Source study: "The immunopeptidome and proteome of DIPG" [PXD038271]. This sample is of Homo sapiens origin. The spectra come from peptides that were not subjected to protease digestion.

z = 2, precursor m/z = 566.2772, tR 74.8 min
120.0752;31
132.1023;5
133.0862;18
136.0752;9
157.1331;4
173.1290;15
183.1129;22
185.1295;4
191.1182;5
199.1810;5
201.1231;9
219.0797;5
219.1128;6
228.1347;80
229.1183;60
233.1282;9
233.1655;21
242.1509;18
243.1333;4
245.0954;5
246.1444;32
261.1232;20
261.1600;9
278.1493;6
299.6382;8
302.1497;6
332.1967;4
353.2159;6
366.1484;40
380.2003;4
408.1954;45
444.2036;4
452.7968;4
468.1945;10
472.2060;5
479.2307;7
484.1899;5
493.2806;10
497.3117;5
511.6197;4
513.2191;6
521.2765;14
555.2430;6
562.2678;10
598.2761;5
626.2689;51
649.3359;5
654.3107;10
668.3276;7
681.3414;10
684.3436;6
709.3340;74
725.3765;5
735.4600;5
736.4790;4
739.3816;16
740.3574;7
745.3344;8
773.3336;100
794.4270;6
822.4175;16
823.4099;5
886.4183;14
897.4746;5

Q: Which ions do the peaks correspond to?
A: 136.0752 is imm Y | 191.1182 is a2 | 219.1128 is b2 | 228.1347 is y2-H2O | 229.1183 is y2-NH3 | 246.1444 is y2 | 302.1497 is b3-CH4SO | 366.1484 is b3 | 408.1954 is internal-PYF | 521.2765 is internal-PYFI | 562.2678 is b5-CH4SO | 626.2689 is b5 | 649.3359 is internal-PYFIQ | 709.3340 is b6-CH4SO | 745.3344 is a6 | 773.3336 is b6 | 822.4175 is b7-CH4SO | 886.4183 is b7

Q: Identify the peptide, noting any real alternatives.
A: {"FAM[+15.9949]PYFIQV": "almost certain, 99%"}

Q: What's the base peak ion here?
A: Ion b6 is the peak at m/z 773.3336: the first 6 residues (FAMPYF), charge 1+.

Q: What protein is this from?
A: Clathrin heavy chain 1 (CLTC, Q00610), residues 1594 to 1602.

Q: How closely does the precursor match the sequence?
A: -6.4 ppm, based on a calculated m/z of 566.2808.

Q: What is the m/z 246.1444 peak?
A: The ion observed at m/z 246.1444 is y2. It represents the last 2 residues (QV), charge 1+.